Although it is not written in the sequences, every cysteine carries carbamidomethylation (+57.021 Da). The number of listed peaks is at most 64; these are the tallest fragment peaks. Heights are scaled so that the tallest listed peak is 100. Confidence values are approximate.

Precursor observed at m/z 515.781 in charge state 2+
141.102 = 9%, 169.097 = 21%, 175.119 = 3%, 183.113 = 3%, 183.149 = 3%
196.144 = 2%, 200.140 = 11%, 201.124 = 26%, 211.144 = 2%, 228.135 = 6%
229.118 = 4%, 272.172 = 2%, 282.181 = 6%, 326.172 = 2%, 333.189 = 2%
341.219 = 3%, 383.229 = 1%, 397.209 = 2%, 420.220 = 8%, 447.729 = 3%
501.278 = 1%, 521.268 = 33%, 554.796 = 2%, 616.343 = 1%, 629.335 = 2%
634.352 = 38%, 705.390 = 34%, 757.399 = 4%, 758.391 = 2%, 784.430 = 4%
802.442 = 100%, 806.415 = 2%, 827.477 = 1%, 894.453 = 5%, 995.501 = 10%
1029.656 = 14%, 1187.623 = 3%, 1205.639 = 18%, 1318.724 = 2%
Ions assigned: 175.119 [y_1 +R] | 333.189 [y_3 +GT] | 420.220 [y_4 +S] | 521.268 [y_5 +T] | 634.352 [y_6 +I] | 705.390 [y_7 +A] | 802.442 [y_8 +P] | 229.118 [b_2 +DL] | 326.172 [b_3 +P] | 397.209 [b_4 +A] | 616.343 [y_6-18] | 784.430 [y_8-18] | 201.124 [a_2] | 141.102 [internal-PA-28] | 169.097 [internal-PA] | 183.149 [internal-LP-28] | 211.144 [internal-LP] | 282.181 [internal-LPA] | 383.229 [internal-PAIT]
What it could be:
#1 DLPAITSGTR, 0.99
Modified residues: none | Monoisotopic mass: 1029.5455 Da | Explained intensity: 75% | From protein: Proteoglycan 4 isoform X1 (LOC113497852, A0A7E5VYH8) | Protein positions: 103-112 | Residues the ladder does not order: D1-L2, G8-T9

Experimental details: Species listed for the study: Spodoptera frugiperda and Trichoplusia ni. The sample: strain: High Five; material: cells; extract: tryptic peptides, high pH reversed-phase prefractionated; method: MaxQuant Andromeda peak list, HCD FTMS. The digesting enzyme was trypsin. Charge deconvolution was applied to those fragments whose charge was readable.